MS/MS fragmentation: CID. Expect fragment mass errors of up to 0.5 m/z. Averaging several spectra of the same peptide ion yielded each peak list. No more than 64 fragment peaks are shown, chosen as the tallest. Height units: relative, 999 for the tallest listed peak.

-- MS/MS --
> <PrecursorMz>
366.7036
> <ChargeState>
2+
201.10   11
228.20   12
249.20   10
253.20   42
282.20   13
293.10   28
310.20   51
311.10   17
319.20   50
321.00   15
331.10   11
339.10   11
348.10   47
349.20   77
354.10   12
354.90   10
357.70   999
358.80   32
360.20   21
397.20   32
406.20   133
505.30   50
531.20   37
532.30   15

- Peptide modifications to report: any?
  No, nothing to report.

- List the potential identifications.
  QVVSGSR
Probability: 95%

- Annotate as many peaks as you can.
  319.20 (y3) | 406.20 (y4) | 505.30 (y5) | 253.20 (y5++) | 310.20 (b3-NH3) | 397.20 (b4-NH3) | 357.70 (parent-H2O++)

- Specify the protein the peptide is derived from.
  Small ribosomal subunit protein RACK1 (cpc2, Q10281), residues 119 to 125.

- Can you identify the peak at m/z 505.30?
  It is y5 at m/z 505.30: the last 5 residues (VSGSR), charge 1+.